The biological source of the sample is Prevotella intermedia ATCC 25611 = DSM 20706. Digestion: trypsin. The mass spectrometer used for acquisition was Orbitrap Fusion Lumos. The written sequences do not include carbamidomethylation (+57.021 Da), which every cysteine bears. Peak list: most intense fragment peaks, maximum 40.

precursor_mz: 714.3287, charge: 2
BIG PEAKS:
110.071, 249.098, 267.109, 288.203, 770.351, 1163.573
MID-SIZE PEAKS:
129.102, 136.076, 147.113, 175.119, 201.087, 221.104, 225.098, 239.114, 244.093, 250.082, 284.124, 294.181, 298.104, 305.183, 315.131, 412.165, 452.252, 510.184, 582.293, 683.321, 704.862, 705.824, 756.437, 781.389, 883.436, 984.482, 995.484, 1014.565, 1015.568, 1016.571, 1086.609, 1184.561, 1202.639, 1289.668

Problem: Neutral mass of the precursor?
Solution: Taking the proton mass 1.00728 off the m/z and then multiplying by 2 gives 1426.643 Da.

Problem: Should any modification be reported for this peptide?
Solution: No reportable modification.

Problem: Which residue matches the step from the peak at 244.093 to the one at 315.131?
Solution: Here the gap is 71.038, a match for alanine (A) with its residue mass of 71.037.

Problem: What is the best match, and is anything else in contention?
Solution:
1) QDAETISCAFSAK [99%]

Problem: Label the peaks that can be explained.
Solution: 147.113 = y1 | 305.183 = y3 | 452.252 = y4 | 683.321 = y6 | 770.351 = y7 | 883.436 = y8 | 984.482 = y9 | 1184.561 = y11 | 244.093 = b2 | 315.131 = b3 | 129.102 = y1-H2O | 298.104 = b3-NH3

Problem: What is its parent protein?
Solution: alpha-L-fucosidase (CTM50_00155, A0A2D3N8H3), residues 397 to 409; it is shared, with other genes numbering 2.

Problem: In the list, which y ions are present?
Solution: y1, y3, y4, y6, y7, y8, y9 and y11.

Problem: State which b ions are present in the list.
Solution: b2 and b3.